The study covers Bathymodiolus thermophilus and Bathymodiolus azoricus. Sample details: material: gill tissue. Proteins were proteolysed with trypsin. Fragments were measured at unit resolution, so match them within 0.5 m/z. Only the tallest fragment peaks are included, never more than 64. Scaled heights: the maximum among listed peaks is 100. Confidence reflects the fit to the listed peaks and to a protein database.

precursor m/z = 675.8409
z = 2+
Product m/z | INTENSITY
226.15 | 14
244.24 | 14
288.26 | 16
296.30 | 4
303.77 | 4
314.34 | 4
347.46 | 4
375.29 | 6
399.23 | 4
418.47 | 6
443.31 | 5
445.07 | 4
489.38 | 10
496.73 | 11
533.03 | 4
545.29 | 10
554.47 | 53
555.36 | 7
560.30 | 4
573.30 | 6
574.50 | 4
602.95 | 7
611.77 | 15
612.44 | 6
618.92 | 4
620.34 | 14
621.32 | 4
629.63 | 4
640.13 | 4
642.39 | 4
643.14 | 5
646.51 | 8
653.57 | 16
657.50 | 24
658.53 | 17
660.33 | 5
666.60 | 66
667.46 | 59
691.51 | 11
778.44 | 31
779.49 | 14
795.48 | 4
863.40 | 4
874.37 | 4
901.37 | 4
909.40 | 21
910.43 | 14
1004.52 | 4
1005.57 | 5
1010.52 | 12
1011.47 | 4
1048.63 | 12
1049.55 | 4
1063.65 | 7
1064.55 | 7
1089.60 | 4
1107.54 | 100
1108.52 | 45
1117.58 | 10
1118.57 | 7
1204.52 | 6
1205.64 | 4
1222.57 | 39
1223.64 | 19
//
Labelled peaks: y5 (489.38) | y6 +M (620.34) | y7 +A (691.51) | y8 +S (778.44) | y9 +M (909.40) | y10 +T (1010.52) | y11 +P (1107.54) | y11++ (554.47) | y12 +D (1222.57) | y12++ (611.77) | b2 +KD (244.24) | b5 +PTM (573.30) | b6 +S (660.33) | b10 (1004.52) | b11 +L (1117.58) | y10-H2O++ (496.73) | b2-H2O (226.15) | b6-H2O (642.39) | a5 (545.29) | precursor-H2O++ (666.60) | y6 13C (621.32) | y8 13C (779.49) | y9 13C (910.43) | y10 13C (1011.47) | y11 13C (1108.52) | b11 13C (1118.57) | y12 13C (1223.64)
Rank 1: KDPTMSAMAALSK
Probability: 0.99
Mods: none
Chemical formula: C56H99N15O19S2
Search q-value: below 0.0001
Residues the ladder does not order: S12-K13